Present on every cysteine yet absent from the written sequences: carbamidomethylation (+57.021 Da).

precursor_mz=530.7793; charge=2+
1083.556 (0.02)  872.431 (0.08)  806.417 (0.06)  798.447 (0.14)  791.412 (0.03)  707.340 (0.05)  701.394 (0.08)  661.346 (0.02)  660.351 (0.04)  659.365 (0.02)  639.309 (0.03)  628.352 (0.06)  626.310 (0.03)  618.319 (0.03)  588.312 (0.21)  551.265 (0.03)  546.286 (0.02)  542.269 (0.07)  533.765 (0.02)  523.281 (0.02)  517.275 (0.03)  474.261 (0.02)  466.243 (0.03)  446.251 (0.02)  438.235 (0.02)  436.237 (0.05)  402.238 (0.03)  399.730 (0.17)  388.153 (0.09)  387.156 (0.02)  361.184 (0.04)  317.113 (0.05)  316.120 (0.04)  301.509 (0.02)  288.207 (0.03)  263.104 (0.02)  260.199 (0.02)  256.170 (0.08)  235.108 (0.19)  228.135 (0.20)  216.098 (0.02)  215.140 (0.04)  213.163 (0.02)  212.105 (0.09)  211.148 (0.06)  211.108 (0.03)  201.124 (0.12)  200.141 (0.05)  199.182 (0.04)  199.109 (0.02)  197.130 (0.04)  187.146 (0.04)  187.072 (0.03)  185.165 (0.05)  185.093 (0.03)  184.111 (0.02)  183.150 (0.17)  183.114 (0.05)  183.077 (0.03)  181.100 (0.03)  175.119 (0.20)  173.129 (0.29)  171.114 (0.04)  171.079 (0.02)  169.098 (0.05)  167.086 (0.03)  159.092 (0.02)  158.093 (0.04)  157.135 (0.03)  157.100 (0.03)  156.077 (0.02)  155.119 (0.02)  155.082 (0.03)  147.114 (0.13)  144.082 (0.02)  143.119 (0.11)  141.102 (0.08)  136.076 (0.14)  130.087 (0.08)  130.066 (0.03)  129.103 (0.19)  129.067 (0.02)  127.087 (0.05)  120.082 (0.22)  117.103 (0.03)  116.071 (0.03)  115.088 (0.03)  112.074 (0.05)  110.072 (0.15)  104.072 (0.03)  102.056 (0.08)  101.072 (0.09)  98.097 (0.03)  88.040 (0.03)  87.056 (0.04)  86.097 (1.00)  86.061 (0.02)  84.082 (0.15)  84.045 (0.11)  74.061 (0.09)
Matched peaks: 86.097 immonium L/I; 120.082 immonium F; 588.312 y5; 175.119 y1; 235.108 a2; 399.730 y7^2+; 798.447 y7; 84.045 immonium E-18; 102.056 immonium E; 701.394 y6; 158.093 y1-17; 361.184 y3; 517.275 y4; 88.040 a1; 263.104 b2
Assignment: DFPIAK(+27.99)GER - 0.90
Modifications: formylation on K6; Elemental formula: C47H73N13O15; Calculated mass: 1059.5349 Da; Precursor mass error: +8.6 ppm; Intensity explained: 36%; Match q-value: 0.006; From protein: Carbonic anhydrase 2 (CA2, P00918); Species: Homo sapiens

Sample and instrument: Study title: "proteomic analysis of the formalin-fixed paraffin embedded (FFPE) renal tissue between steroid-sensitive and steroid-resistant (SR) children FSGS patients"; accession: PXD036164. The material is from Homo sapiens. Experimental condition: material: kidney biopsy, formalin-fixed paraffin-embedded; clinical group: focal segmental glomerulosclerosis (children). Peptides were generated by digestion with trypsin. Acquired on Q Exactive HF with HCD.